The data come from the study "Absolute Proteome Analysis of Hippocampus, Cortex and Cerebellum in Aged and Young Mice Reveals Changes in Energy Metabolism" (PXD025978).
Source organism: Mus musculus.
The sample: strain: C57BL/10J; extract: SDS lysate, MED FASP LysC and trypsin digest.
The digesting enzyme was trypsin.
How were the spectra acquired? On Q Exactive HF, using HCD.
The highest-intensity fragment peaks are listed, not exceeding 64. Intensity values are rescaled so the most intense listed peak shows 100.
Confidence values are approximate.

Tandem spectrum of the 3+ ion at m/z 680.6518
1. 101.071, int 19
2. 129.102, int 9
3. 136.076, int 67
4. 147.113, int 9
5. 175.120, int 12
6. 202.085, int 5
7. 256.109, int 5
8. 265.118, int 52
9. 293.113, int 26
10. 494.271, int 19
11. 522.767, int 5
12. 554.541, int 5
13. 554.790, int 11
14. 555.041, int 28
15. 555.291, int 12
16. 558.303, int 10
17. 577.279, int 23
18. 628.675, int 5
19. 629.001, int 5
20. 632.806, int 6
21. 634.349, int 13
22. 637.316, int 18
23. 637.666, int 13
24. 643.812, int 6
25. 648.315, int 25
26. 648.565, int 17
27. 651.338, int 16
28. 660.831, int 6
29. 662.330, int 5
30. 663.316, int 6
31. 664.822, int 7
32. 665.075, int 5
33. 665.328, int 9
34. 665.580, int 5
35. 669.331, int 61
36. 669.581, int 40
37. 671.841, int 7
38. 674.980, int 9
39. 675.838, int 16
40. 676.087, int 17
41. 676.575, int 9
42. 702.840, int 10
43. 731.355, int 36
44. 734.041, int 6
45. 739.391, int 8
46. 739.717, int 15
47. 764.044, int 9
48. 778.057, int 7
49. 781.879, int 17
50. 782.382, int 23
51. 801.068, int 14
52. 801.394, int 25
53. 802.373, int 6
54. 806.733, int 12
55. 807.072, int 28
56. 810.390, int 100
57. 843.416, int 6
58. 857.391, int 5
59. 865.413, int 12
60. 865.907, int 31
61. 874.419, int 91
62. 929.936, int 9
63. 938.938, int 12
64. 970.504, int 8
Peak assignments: 175.120 is y(1) +R, 494.271 is y(9)++, 558.303 is y(10)++ +Q, 651.338 is y(11)++ +W, 702.840 is y(12)++ +C, 731.355 is y(13)++ +G, 781.879 is y(14)++ +T, 810.390 is y(15)++ +G, 874.419 is y(16)++ +Q, 938.938 is y(17)++ +E, 293.113 is b(2) +YE, 970.504 is y(9)-NH3, 865.413 is y(16)-H2O++, 865.907 is y(16)-NH3++, 929.936 is y(17)-H2O++, 265.118 is a(2), 674.980 is precursor-NH3+++, 101.071 is immonium Q, 136.076 is immonium Y, 782.382 is y(14)++ 13C
Sequences that fit:
* YEQGTGCWQGPNRSTTVR: very strong
Theoretical neutral mass: 2038.9279 Da
Error: +2.8 ppm
Matched intensity: 51%
Backbone bonds with an ion: 10 of 17
Protein: Glucosidase 2 subunit beta (Prkcsh, O08795)
Organism: Mus musculus
Stretches of unproven order: G10-V17